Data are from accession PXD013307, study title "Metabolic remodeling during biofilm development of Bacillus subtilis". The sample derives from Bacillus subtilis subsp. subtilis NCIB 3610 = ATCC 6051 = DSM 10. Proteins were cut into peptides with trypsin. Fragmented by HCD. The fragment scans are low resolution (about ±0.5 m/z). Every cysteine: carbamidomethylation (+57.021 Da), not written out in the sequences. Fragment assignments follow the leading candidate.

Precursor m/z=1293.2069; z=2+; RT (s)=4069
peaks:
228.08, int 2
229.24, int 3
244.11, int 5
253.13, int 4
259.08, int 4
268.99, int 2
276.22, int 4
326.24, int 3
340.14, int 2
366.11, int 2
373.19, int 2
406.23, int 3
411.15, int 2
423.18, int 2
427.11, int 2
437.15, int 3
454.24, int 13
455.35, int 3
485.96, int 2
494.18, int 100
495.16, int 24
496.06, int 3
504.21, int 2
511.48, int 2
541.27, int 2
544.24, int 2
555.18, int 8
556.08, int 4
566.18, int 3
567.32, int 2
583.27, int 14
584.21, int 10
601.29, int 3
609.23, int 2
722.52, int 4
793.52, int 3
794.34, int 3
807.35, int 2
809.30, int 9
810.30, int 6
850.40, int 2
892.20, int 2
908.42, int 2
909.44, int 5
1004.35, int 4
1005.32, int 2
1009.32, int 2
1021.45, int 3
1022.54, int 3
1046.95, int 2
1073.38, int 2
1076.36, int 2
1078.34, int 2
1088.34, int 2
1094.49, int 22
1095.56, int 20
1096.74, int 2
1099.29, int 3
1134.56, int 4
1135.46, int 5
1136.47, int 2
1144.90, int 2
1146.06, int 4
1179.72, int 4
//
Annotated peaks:
276.22 y2 +TR
423.18 y3 +F
494.18 y4 +A
609.23 y5 +D
850.40 y8 +GAL
1094.49 y10 +PF
454.24 b4
583.27 b5 +E
809.30 b7 +PE
908.42 b8 +V
1021.45 b9 +L
1134.56 b10 +L
259.08 y2-NH3
406.23 y3-NH3
437.15 b4-NH3
566.18 b5-NH3
455.35 b4+i
495.16 y4+i
Leading candidate: ALLREPEVLLLDEPFGALDAFTR (confident)
Chemical formula: C119H189N29O35 | Precursor error: +3.5 ppm | Backbone bonds with an ion: 12 of 22 | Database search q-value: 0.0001 | Measured neutral mass: 2584.399 Da | Order not fixed by the main ion series: A1-R4, P6-E7, L11-E13, P14-F15, G16-L18, T22-R23